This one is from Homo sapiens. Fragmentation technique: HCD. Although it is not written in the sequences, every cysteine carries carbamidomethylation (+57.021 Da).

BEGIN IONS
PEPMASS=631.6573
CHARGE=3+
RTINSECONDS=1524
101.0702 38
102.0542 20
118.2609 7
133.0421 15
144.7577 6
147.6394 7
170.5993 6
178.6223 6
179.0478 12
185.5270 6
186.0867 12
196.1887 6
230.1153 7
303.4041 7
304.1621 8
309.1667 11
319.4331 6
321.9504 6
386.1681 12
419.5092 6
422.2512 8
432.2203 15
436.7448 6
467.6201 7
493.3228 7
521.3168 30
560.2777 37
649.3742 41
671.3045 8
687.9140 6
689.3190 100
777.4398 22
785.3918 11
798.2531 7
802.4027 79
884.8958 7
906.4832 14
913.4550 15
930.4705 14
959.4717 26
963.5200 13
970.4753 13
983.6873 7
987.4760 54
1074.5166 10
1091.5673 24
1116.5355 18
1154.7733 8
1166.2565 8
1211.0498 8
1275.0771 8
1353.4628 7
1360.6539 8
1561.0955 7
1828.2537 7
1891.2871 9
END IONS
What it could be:
1) [Carbamyl]-KHLVQQEGQLEQQER - 0.98
PTMs: carbamylation on the N-terminus | Chemical formula: C78H129N27O28 | Precursor error: +0.0 ppm | Explained intensity: 71% | Protein: Involucrin (IVL, P07476) | Location: 404-418 | Taxon: Homo sapiens | Observed mass: 1891.950 Da
Explained peaks:
* 304.16 = y2
* 432.22 = y3
* 560.28 = y4
* 689.32 = y5
* 802.40 = y6
* 930.47 = y7
* 987.48 = y8
* 1116.54 = y9
* 309.17 = b2
* 422.25 = b3
* 521.32 = b4
* 649.37 = b5
* 777.44 = b6
* 906.48 = b7
* 1091.57 = b9
* 671.30 = y5-H2O
* 785.39 = y6-NH3
* 913.46 = y7-NH3
* 970.48 = y8-NH3
* 1074.52 = b9-NH3
* 493.32 = a4
* 186.09 = int GQ
* 386.17 = int QQE
* 101.07 = imm(Q)
* 102.05 = imm(E)